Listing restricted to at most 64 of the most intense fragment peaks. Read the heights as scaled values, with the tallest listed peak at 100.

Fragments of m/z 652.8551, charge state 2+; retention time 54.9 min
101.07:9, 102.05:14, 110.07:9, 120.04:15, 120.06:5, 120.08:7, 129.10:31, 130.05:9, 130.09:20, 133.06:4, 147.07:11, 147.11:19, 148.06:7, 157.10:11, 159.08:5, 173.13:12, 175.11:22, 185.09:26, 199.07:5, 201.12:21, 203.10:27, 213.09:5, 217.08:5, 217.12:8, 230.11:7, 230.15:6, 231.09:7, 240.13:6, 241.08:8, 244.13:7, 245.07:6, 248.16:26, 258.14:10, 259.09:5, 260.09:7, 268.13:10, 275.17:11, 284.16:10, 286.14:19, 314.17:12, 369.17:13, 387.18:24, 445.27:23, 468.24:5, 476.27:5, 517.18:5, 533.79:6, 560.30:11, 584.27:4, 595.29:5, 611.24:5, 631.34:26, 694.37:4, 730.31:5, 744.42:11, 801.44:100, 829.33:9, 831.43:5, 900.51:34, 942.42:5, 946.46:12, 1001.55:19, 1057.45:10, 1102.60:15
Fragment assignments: 147.11 is y1 +K, 275.17 is y2 +Q, 445.27 is y4 +GL, 560.30 is y5 +D, 631.34 is y6 +A, 744.42 is y7 +L, 801.44 is y8 +G, 900.51 is y9 +V, 1001.55 is y10 +T, 1102.60 is y11 +T, 203.10 is b2 +TT, 129.10 is y1-18, 130.09 is y1-17, 258.14 is y2-17, 185.09 is b2-18, 286.14 is b3-18, 387.18 is b4-18, 175.11 is a2, 157.10 is int. VG, 173.13 is int. TV-28, 201.12 is int. TV, 101.07 is imm(Q)
Proposed peptide: TTTTVGLADGLQK (firm)
Theoretical neutral mass: 1303.6983 Da | Bond coverage: 10 of 12 | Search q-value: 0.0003 | Taxon: Blautia producta | Order taken from the database: G10-L11
Likely interfering peptide: DGSVDHFALDTK, charge 2, m/z 652.81; its peaks: 248.16 is y2, 260.09 is b3, 476.27 is y4, 611.24 is b6, 694.37 is y6, 829.33 is b8, 831.43 is y7, 942.42 is b9, 946.46 is y8, 1057.45 is b10

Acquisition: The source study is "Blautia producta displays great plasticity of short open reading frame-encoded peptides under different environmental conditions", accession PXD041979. The analysed material came from Blautia producta ATCC 27340 = DSM 2950. The sample: strain: DSM 2950; genome: CP039126; material: cells; time: exponential phase; medium: YCFA; extract: low-molecular-weight fraction, basic depletion (ACN/TEAB). Cleavage enzyme: trypsin. The fragmentation method was HCD.